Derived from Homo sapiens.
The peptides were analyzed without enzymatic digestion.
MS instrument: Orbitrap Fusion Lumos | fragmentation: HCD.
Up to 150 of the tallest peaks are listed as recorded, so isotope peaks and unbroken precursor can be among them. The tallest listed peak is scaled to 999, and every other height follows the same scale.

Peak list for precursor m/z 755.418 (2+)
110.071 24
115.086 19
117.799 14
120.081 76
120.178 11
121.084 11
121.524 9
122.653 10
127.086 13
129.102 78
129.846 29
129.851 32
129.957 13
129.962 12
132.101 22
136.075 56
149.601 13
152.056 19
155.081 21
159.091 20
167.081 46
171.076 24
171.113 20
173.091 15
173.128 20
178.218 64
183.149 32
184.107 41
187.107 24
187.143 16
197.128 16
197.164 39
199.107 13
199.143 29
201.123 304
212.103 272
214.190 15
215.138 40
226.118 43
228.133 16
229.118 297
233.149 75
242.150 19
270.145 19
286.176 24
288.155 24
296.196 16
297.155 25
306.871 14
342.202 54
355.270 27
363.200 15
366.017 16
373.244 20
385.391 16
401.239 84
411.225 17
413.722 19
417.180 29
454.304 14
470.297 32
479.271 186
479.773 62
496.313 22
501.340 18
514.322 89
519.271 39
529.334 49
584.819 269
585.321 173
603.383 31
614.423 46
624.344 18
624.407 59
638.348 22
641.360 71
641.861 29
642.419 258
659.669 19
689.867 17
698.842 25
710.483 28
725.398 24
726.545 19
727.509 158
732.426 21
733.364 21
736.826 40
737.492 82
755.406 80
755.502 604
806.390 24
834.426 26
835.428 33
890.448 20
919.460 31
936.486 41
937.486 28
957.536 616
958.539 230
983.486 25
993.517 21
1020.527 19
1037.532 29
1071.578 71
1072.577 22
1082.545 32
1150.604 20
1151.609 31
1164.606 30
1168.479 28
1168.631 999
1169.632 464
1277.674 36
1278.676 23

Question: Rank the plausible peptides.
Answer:
1) DIIPNPQERTLTL (0.99)

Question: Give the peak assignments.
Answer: 1168.631 y10, 957.536 y8, 1169.632 y10 iso1, 201.123 a2, 229.118 b2, 212.103 internal-PN, 584.819 y10 2+, 958.539 y8 iso1, 479.271 y8 2+, 585.321 y10 2+ iso1, 233.149 y2, 1071.578 y9, 641.360 y11 2+, 479.773 y8 2+ iso1, 342.202 b3, 226.118 internal-PQ, 184.107 internal-PN-CO, 215.138 y2-H2O, 1277.674 b11, 603.383 y5, 1151.609 y10-NH3, 1164.606 b10, 641.861 y11 2+ iso1, 725.398 internal-PQERTL, 1278.676 b11 iso1, 1072.577 y9 iso1, 132.101 y1, 732.426 y6, 689.867 b12 2+

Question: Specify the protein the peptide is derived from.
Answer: Heat shock protein HSP 90-beta (HSP90AB1, P08238), residues 74 to 86.